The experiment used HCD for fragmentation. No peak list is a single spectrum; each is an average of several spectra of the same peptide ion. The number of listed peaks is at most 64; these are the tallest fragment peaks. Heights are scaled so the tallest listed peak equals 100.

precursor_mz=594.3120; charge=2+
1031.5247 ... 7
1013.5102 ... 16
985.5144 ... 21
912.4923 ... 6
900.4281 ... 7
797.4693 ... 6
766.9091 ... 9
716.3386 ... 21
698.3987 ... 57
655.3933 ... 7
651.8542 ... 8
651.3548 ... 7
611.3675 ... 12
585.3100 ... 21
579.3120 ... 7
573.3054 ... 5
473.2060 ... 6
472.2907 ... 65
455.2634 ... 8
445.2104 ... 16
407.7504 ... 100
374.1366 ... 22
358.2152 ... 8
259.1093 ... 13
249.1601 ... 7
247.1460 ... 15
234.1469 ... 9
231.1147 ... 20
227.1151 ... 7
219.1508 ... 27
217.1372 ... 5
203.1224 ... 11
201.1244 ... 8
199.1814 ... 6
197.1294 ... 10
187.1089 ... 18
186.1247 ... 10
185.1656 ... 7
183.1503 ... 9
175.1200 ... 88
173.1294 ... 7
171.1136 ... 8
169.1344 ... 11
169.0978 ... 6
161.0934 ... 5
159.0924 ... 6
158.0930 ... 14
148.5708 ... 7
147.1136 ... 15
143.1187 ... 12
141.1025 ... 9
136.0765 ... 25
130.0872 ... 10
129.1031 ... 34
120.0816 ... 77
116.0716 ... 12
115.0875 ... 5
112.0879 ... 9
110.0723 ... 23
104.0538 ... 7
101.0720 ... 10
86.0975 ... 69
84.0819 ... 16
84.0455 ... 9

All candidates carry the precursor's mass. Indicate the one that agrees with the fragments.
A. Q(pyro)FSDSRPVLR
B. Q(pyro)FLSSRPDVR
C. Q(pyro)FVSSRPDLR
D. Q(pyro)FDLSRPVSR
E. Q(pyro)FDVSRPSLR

Option E, Q(pyro)FDVSRPSLR. Matched b and y ions stand at 4 for A, 3 for B, 5 for C, 5 for D and 10 for E.

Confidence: near certain, 99%
Fragment annotation:
407.7504 y7^2
175.1200 y1
120.0816 imm. F
86.0975 imm. L/I
472.2907 y4
698.3987 y6-NH3
374.1366 b3
585.3100 precursor-H2O^2
716.3386 b6
985.5144 a9
231.1147 a2
187.1089 int. VS
445.2104 a4
1013.5102 b9
158.0930 y1-NH3
259.1093 b2
611.3675 y5-NH3
84.0455 a1
112.0879 imm. R-NH3
455.2634 y4-NH3
201.1244 int. SL
358.2152 y6^2
900.4281 b8
173.1294 int. SL-CO
797.4693 y7-NH3
473.2060 b4
169.0978 int. VS-H2O
912.4923 y8-NH3